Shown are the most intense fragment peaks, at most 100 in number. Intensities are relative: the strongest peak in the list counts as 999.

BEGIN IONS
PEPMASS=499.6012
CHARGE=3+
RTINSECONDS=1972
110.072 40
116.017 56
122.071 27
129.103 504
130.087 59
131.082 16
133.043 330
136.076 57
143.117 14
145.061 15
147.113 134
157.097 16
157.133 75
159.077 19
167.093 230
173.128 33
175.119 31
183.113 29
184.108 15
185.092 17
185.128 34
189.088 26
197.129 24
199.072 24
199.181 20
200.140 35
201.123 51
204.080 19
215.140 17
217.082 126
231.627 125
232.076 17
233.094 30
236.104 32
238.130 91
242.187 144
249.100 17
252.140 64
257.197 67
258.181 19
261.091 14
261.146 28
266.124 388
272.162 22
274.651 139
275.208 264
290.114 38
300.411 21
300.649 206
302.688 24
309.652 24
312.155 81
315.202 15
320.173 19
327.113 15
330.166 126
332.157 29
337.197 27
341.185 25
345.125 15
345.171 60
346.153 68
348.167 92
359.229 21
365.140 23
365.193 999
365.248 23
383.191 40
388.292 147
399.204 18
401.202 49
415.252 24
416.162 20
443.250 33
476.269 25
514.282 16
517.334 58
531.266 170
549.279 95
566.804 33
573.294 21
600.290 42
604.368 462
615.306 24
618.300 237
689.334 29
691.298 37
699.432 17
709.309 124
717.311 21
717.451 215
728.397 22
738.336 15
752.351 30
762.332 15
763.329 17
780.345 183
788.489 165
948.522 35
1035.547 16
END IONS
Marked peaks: 147.113 y1 +K; 275.208 y2 +K; 388.292 y3 +I; 517.334 y4 +E; 604.368 y5 +S; 302.688 y5(2+); 717.451 y6 +I; 359.229 y6(2+); 788.489 y7 +A; 948.522 y8 +C[Carbamidomethyl]; 1035.547 y9 +S; 566.804 y10(2+) +P; 266.124 b2 +[Carbamidomethyl]-HA; 365.193 b3 +V; 231.627 b4(2+) +P; 549.279 b5 +S; 709.309 b6 +C[Carbamidomethyl]; 780.345 b7 +A; 129.103 y1-H2O; 130.087 y1-NH3; 257.197 y2-H2O; 258.181 y2-NH3; 531.266 b5-H2O; 691.298 b6-H2O; 346.153 b6-H2O(2+); 762.332 b7-H2O; 167.093 a1; 238.130 a2; 337.197 a3; 752.351 a7; 157.097 internal-PS-CO; 157.133 internal-AI-CO; 173.128 internal-IS-CO; 183.113 internal-IS-H2O; 185.092 internal-PS; 185.128 internal-AI; 189.088 internal-SE-CO; 197.129 internal-VP; 199.072 internal-SE-H2O; 201.123 internal-IS; 204.080 internal-C[Carbamidomethyl]A-CO; 217.082 internal-SE; 232.076 internal-C[Carbamidomethyl]A; 242.187 internal-IK; 272.162 internal-AIS; 312.155 internal-ISE-H2O; 327.113 internal-PSC[Carbamidomethyl]-H2O; 330.166 internal-ISE; 345.125 internal-PSC[Carbamidomethyl]; 401.202 internal-AISE; 416.162 internal-PSC[Carbamidomethyl]A; 443.250 internal-ISEI; 110.072 immonium H; 133.043 immonium C(cam)
Putative peptide: [Carbamidomethyl]-HAVPSC[Carbamidomethyl]AISEIKK [0.75]; anything else [0.25]
Measured neutral mass: 1495.782 Da

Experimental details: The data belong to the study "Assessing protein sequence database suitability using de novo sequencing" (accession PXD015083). The proteins were cleaved with trypsin. Fragmentation = HCD.